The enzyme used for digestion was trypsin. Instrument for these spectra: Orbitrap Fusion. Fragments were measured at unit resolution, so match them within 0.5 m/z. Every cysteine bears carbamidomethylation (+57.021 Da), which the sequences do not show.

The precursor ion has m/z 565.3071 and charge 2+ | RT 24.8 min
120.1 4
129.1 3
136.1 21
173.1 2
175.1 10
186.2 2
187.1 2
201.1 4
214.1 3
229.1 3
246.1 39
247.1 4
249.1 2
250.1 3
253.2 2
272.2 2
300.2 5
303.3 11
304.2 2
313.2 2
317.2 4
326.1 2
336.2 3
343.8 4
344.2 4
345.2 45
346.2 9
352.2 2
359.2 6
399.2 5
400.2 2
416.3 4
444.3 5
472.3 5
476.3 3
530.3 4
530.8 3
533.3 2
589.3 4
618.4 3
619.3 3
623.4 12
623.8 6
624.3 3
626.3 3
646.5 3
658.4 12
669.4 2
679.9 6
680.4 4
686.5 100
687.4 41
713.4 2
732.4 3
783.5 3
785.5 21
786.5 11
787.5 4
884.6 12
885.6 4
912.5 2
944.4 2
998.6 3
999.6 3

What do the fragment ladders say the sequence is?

From precursor m/z 565.3071 and charge 2+, the neutral mass comes to 1128.600 Da.

y series, reading in from the C-terminus, initial value water plus a proton (19.018):
y1 175.1: +156.1 = R
y(n) 476.3: +301.2 = a mass that would fit D + W
y(n) 589.3: +113.0 = L/I
y(n) 686.5: +97.2 = P
y(n) 785.5: +99.0 = V
y(n) 884.6: +99.1 = V
y(n) 998.6: +114.0 = N
From the last y ion to the intact peptide (MH+): 131.0 = M

b ions: N-terminus first, starting mass one proton (1.007):
b2 246.1: +245.1 = a mass that would fit M + N
b3 345.2: +99.1 = V
b4 444.3: +99.1 = V

So far the sequence reads MNVVPL[301.2]R, with masses in place of the unread parts. L = Leu or Ile.

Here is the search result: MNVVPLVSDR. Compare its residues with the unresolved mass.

The gap of 301.2 is VSD, calculated 301.127.
Whole peptide: calculated 1128.596 Da, measured 1128.600.

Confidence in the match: confident, 99%
Annotated peaks:
m/z 175.1: y1
m/z 229.1: b2-NH3
m/z 246.1: b2
m/z 272.2: y2-H2O
m/z 317.2: a3
m/z 343.8: y6^2+
m/z 345.2: b3
m/z 359.2: y3-H2O
m/z 416.3: a4
m/z 444.3: b4
m/z 476.3: y4
m/z 589.3: y5
m/z 669.4: y6-NH3
m/z 686.5: y6
m/z 687.4: y6 iso1
m/z 785.5: y7
m/z 786.5: y7 iso1
m/z 884.6: y8
m/z 885.6: y8 iso1
m/z 998.6: y9